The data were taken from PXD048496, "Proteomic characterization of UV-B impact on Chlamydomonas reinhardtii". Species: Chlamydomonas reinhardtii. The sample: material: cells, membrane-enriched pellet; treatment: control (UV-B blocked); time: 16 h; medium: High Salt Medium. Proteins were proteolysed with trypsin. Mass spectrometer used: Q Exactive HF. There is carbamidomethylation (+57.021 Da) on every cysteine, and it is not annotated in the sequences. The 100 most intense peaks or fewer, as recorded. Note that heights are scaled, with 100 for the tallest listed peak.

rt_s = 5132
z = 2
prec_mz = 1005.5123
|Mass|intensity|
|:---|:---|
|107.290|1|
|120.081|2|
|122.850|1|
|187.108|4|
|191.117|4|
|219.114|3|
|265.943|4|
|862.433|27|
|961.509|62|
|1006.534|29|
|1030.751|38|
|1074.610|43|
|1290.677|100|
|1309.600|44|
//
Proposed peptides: {"AFATTDLDTLVEQYRVPA": 0.90}
Mods: none | Elemental formula: C90H140N22O30 | Calculated mass: 2009.0106 Da | Error: -0.3 ppm | Explained intensity: 68% | Bond coverage: 6 of 17 | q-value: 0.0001 | Organism: Chlamydomonas reinhardtii | Precursor neutral mass: 2009.010 Da
Peak annotations: 120.081 F immonium, 187.108 y2, 191.117 a2, 219.114 b2, 862.433 y7, 961.509 y8, 1074.610 y9, 1290.677 y11